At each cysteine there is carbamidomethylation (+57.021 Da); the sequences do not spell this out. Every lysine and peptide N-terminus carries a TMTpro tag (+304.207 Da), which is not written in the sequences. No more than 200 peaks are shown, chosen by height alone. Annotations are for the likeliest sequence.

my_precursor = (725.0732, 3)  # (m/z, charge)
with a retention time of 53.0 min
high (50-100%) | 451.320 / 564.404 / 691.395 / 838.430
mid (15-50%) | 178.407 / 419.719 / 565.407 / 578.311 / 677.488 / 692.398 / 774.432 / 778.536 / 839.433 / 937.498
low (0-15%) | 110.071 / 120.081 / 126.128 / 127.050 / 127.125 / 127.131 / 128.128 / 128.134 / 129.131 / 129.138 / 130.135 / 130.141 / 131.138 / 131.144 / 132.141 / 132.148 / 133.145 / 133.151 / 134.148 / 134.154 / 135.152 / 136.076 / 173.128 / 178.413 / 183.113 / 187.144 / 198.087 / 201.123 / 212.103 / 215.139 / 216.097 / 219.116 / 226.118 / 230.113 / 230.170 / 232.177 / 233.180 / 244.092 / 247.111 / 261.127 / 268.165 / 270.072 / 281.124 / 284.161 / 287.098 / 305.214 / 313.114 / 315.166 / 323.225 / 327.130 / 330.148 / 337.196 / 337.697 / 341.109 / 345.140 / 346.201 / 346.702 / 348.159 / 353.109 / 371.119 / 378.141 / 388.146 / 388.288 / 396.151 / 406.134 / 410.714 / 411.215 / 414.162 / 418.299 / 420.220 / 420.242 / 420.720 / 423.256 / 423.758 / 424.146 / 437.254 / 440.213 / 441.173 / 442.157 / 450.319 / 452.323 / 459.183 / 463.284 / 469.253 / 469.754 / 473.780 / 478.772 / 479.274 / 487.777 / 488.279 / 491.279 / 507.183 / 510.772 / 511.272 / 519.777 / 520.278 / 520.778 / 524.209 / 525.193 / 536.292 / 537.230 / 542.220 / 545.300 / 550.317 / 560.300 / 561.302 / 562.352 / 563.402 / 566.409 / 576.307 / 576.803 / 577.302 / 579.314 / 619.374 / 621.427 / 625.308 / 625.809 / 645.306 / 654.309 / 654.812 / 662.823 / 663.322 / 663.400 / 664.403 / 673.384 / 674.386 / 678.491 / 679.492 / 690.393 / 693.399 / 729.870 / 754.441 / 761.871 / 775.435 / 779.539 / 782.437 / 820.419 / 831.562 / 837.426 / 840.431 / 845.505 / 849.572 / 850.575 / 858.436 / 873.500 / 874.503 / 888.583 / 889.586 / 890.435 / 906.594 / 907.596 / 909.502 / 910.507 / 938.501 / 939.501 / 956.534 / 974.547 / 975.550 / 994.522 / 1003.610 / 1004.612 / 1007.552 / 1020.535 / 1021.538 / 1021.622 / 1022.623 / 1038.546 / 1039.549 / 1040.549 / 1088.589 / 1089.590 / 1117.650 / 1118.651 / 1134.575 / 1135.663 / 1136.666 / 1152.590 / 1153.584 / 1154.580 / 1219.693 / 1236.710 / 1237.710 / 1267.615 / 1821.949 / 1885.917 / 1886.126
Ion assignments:
* 451.320 = y_1
* 564.404 = y_2
* 677.488 = y_3
* 778.536 = y_4
* 849.572 = y_5
* 906.594 = y_6
* 1021.622 = y_7
* 1135.663 = y_8
* 1236.710 = y_9
* 420.242 = b_1
* 491.279 = b_2
* 578.311 = b_3
* 691.395 = b_4
* 838.430 = b_5
* 937.498 = b_6
* 1038.546 = b_7
* 1152.590 = b_8
* 1267.615 = b_9
* 831.562 = y_5-H2O
* 888.583 = y_6-H2O
* 1003.610 = y_7-H2O
* 1117.650 = y_8-H2O
* 1219.693 = y_9-NH3
* 560.300 = b_3-H2O
* 673.384 = b_4-H2O
* 774.432 = b_5-CH4SO
* 820.419 = b_5-H2O
* 873.500 = b_6-CH4SO
* 974.547 = b_7-CH4SO
* 1020.535 = b_7-H2O
* 1088.589 = b_8-CH4SO
* 1134.575 = b_8-H2O
* 463.284 = a_2
* 550.317 = a_3
* 663.400 = a_4
* 909.502 = a_6
* 173.128 = internal SL-CO
* 183.113 = internal SL-H2O
* 187.144 = internal TI-CO
* 198.087 = internal TN-H2O
* 201.123 = internal SL
* 212.103 = internal GAT-H2O
* 215.139 = internal TI
* 216.097 = internal TN
* 219.116 = internal M[+15.9949]V-CO
* 230.113 = internal GAT
* 244.092 = internal DGA
* 247.111 = internal M[+15.9949]V
* 261.127 = internal LM[+15.9949]
* 287.098 = internal NDG
* 315.166 = internal VTN
* 330.148 = internal SLM[+15.9949]-H2O
* 345.140 = internal DGAT
* 348.159 = internal SLM[+15.9949]
* 388.146 = internal TNDG
* 305.214 = tag ion
* 126.128 = reporter
* 127.125 = reporter
* 127.131 = reporter
* 128.128 = reporter
* 128.134 = reporter
* 129.131 = reporter
* 129.138 = reporter
* 130.135 = reporter
* 130.141 = reporter
* 131.138 = reporter
* 131.144 = reporter
* 132.141 = reporter
* 132.148 = reporter
* 133.145 = reporter
* 133.151 = reporter
* 134.148 = reporter
* 134.154 = reporter
* 135.152 = reporter
* 452.323 = y_1 M+1
* 561.302 = b_3-H2O M+1
* 565.407 = y_2 M+1
* 566.409 = y_2 M+2
* 579.314 = b_3 M+1
* 664.403 = a_4 M+1
* 674.386 = b_4-H2O M+1
* 678.491 = y_3 M+1
* 679.492 = y_3 M+2
* 692.398 = b_4 M+1
* 693.399 = b_4 M+2
* 775.435 = b_5-CH4SO M+1
* 779.539 = y_4 M+1
* 839.433 = b_5 M+1
* 840.431 = b_5 M+2
* 850.575 = y_5 M+1
* 874.503 = b_6-CH4SO M+1
* 889.586 = y_6-H2O M+1
* 907.596 = y_6 M+1
* 910.507 = a_6 M+1
* 938.501 = b_6 M+1
* 939.501 = b_6 M+2
* 975.550 = b_7-CH4SO M+1
* 1004.612 = y_7-H2O M+1
* 1021.538 = b_7-H2O M+1
* 1022.623 = y_7 M+1
* 1039.549 = b_7 M+1
* 1040.549 = b_7 M+2
* 1089.590 = b_8-CH4SO M+1
* 1118.651 = y_8-H2O M+1
* 1136.666 = y_8 M+1
* 1153.584 = b_8 M+1
* 1154.580 = b_8 M+2
* 1237.710 = y_9 M+1
Sequences that fit:
* DASLM[+15.9949]VTNDGATILK	0.99
Chemical formula: C81[13C]14H163N19[15N]4O31S
Share of listed intensity explained: 75%
Bond coverage: 14 of 14
Source protein: T-complex protein 1 subunit beta (CCT2, P78371)
Protein positions: 58-72
Taxon: Homo sapiens

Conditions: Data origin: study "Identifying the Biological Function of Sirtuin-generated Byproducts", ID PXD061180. Organism(s): Homo sapiens. Sample details: strain: HCT116; material: cell lysate; extract: soluble fraction after 48-58 °C heat gradient; multiplexed treatments: water control, O-acetyl-ADP-ribose, ADP-ribose, nicotinamide, NAD, AMP (1 mM each). The sample was digested using trypsin. Data were collected with HCD fragmentation on Orbitrap Fusion Lumos.